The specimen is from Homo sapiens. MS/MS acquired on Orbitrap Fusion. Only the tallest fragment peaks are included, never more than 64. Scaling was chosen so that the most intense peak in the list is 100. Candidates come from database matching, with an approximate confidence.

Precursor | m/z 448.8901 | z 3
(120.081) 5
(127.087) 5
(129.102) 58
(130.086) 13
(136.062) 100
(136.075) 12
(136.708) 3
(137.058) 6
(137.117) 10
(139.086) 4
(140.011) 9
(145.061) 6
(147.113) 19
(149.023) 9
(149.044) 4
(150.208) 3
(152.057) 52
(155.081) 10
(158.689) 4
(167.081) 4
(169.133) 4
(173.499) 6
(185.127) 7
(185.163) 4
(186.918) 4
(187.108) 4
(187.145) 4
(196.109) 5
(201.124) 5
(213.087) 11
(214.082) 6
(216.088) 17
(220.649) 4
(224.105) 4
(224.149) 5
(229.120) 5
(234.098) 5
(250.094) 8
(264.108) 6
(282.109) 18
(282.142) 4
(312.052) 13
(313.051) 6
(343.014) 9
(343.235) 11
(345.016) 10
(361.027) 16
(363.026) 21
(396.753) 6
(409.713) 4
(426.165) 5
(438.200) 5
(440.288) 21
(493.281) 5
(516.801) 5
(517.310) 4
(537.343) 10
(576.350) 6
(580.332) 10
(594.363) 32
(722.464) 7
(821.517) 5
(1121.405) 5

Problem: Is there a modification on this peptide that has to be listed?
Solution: Yes, it has phosphorylation on S3.

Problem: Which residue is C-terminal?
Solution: Lysine (K).

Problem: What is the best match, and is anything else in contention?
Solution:
1. SGS[+79.9663]PDVKGPPPVK: near certain, 98%

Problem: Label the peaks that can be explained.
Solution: 129.102 (y1-H2O), 594.363 (y6), 440.288 (y4), 147.113 (y1), 130.086 (y1-NH3), 312.052 (b3), 343.235 (y3), 580.332 (y12-H3PO4(2+)), 537.343 (y5), 722.464 (y7), 214.082 (b3-H3PO4), 145.061 (b2), 313.051 (b3 isotope), 426.165 (b5-H3PO4), 821.517 (y8), 517.310 (y10(2+)), 220.649 (y4(2+))